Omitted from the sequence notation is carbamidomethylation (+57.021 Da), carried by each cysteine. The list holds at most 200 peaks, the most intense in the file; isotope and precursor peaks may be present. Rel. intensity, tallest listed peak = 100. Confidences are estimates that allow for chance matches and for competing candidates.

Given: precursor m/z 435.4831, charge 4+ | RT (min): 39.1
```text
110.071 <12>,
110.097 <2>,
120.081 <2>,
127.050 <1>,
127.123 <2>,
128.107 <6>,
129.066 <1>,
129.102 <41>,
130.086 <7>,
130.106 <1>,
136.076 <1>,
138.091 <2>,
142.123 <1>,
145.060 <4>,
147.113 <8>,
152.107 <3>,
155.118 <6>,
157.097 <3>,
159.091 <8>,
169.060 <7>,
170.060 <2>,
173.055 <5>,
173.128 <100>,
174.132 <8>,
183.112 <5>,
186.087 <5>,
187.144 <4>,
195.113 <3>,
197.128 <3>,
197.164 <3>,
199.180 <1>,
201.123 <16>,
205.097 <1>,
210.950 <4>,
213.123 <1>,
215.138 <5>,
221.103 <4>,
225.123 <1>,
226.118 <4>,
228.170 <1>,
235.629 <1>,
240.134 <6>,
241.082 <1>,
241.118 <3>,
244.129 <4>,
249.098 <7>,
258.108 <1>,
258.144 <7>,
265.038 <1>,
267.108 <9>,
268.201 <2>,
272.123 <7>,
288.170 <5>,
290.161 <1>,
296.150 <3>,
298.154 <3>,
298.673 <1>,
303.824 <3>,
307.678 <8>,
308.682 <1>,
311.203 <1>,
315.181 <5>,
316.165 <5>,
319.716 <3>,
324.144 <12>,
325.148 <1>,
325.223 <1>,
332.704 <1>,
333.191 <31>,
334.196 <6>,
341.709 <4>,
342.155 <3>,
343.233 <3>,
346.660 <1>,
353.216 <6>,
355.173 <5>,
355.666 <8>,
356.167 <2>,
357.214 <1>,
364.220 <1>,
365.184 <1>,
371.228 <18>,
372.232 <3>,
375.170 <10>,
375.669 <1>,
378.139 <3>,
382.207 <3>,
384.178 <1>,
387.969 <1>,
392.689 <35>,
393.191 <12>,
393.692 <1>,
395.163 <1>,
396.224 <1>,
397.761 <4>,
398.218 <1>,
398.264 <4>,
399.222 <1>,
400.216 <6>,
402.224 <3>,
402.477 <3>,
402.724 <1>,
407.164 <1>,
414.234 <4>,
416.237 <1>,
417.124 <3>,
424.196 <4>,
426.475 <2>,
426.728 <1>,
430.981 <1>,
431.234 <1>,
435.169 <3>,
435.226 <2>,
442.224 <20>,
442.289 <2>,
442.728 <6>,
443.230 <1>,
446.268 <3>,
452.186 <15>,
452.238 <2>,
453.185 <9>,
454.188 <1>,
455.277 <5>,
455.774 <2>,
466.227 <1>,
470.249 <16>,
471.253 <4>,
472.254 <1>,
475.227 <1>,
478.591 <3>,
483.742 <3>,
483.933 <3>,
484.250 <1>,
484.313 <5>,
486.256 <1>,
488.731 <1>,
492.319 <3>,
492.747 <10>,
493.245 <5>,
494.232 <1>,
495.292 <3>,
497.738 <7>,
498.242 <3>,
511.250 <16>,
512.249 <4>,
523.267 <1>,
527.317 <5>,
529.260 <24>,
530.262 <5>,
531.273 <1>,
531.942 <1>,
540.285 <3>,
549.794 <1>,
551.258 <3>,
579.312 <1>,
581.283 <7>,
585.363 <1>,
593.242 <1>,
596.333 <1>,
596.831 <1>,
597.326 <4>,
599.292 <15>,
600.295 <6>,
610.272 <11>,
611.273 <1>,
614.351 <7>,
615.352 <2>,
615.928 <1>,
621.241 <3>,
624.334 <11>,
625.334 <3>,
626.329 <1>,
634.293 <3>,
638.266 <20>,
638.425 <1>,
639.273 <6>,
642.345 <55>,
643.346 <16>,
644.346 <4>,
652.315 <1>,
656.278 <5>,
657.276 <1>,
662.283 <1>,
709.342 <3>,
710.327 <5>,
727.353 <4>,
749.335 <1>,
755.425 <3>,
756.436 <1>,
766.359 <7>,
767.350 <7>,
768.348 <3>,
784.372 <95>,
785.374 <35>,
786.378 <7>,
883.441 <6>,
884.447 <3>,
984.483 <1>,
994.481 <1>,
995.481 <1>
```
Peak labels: [(147.113, "y1 +K"), (333.191, "y2 +W"), (470.249, "y3 +H"), (235.629, "y3++"), (599.292, "y4 +E"), (727.353, "y5 +Q"), (784.372, "y6 +G"), (392.689, "y6++"), (883.441, "y7 +V"), (442.224, "y7++"), (984.483, "y8 +T"), (492.747, "y8++"), (173.055, "b2 +DG"), (272.123, "b3 +V"), (400.216, "b4 +K"), (529.260, "b5 +E"), (642.345, "b6 +L"), (755.425, "b7 +L"), (129.102, "y1-H2O"), (130.086, "y1-NH3"), (315.181, "y2-H2O"), (316.165, "y2-NH3"), (452.238, "y3-H2O"), (581.283, "y4-H2O"), (709.342, "y5-H2O"), (710.327, "y5-NH3"), (355.173, "y5-H2O++"), (355.666, "y5-NH3++"), (766.359, "y6-H2O"), (767.350, "y6-NH3"), (384.178, "y6-NH3++"), (483.742, "y8-H2O++"), (540.285, "y9-H2O++"), (596.831, "y10-H2O++"), (382.207, "b4-H2O"), (511.250, "b5-H2O"), (624.334, "b6-H2O"), (626.329, "b12-H2O++"), (145.060, "a2"), (244.129, "a3"), (614.351, "a6"), (430.981, "precursor-H2O++++"), (157.097, "internal GV"), (173.128, "internal TV-CO"), (183.112, "internal TV-H2O"), (186.087, "internal GQ"), (187.144, "internal LT-CO"), (197.128, "internal LT-H2O"), (201.123, "internal TV"), (215.138, "internal LT"), (228.170, "internal VK"), (240.134, "internal KE-H2O"), (249.098, "internal EH-H2O"), (258.108, "internal QE"), (258.144, "internal KE"), (267.108, "internal EH"), (296.150, "internal HW-CO"), (324.144, "internal HW"), (353.216, "internal KEL-H2O"), (357.214, "internal VKE"), (371.228, "internal KEL"), (395.163, "internal QEH"), (414.234, "internal GVKE"), (452.186, "internal GQEH"), (453.185, "internal EHW"), (484.313, "internal KELL"), (110.071, "H immonium"), (159.091, "W immonium"), (130.106, "y1-H2O 13C"), (174.132, "internal TV-CO 13C"), (325.148, "internal HW 13C"), (334.196, "y2 13C"), (356.167, "y5-NH3++ 13C"), (372.232, "internal KEL 13C"), (393.191, "y6++ 13C"), (393.692, "y6++ 13C2"), (431.234, "precursor-H2O++++ 13C"), (442.728, "y7++ 13C"), (443.230, "y7++ 13C2"), (454.188, "internal EHW 13C"), (471.253, "y3 13C"), (472.254, "y3 13C2"), (493.245, "y8++ 13C"), (512.249, "b5-H2O 13C"), (530.262, "b5 13C"), (600.295, "y4 13C"), (615.352, "a6 13C"), (625.334, "b6-H2O 13C"), (643.346, "b6 13C"), (644.346, "b6 13C2"), (768.348, "y6-NH3 13C"), (785.374, "y6 13C"), (786.378, "y6 13C2"), (884.447, "y7 13C")]
Likeliest peptide: DGVKELLTVGQEHWK 99%
Modified residues: none
Molecular formula: C78H123N21O24
Precursor error: -1.0 ppm
Explained intensity: 76%
Organism: Homo sapiens
Neutral mass: 1737.903 Da
Stretches of unproven order: D1-G2

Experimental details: Derived from Homo sapiens. Dissociation method: HCD.